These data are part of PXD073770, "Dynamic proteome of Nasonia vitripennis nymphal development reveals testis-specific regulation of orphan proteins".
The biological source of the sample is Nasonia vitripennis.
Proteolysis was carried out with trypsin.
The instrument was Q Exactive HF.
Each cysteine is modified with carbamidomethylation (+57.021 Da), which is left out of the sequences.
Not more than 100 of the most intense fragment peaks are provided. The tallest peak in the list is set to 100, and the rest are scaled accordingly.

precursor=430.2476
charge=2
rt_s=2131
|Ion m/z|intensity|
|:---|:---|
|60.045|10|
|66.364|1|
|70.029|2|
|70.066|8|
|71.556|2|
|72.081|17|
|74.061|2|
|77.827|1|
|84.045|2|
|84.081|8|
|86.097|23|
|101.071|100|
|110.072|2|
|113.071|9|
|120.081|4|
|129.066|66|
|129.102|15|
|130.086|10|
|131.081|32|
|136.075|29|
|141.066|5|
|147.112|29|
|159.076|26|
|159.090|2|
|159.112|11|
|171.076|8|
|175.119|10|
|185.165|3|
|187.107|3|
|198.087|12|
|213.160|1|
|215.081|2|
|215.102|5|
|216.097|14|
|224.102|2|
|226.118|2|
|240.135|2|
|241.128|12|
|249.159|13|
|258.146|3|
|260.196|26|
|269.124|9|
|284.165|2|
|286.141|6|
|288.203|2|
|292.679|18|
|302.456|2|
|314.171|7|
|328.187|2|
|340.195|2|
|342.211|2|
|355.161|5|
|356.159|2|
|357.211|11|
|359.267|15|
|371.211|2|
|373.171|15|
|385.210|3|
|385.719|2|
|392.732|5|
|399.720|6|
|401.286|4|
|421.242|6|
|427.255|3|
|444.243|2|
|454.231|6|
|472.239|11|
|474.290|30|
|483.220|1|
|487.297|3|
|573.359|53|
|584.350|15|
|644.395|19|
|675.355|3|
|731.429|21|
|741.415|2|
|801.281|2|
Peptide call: GASAVDVLK, 99%
PTMs: none | Calculated mass: 858.4811 Da | Mass error: -0.5 ppm | Intensity explained: 74% | Bond coverage: 7 of 8 | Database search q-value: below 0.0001 | Taxon: Nasonia vitripennis | Precursor neutral mass: 858.481 Da
Annotated peaks: [(60.045, "imm S"), (72.081, "imm V"), (84.081, "imm K-NH3"), (86.097, "imm L/I"), (101.071, "a2"), (129.066, "b2"), (129.102, "y1-H2O"), (130.086, "y1-NH3"), (131.081, "int AS-CO"), (141.066, "int AS-H2O"), (147.112, "y1"), (159.076, "int AS"), (185.165, "int VL-CO"), (187.107, "int VD-CO"), (198.087, "b3-H2O"), (213.160, "int VL"), (215.102, "int VD"), (216.097, "b3"), (240.135, "int SAV-H2O"), (258.146, "int SAV"), (260.196, "y2"), (269.124, "b4-H2O"), (286.141, "int AVD"), (314.171, "int VDV"), (328.187, "int DVL"), (357.211, "y7-H2O^2"), (359.267, "y3"), (373.171, "int SAVD"), (385.210, "int AVDV"), (392.732, "y8-H2O^2"), (421.242, "parent-H2O^2"), (427.255, "int VDVL"), (474.290, "y4"), (483.220, "b6-H2O"), (573.359, "y5"), (644.395, "y6"), (731.429, "y7")]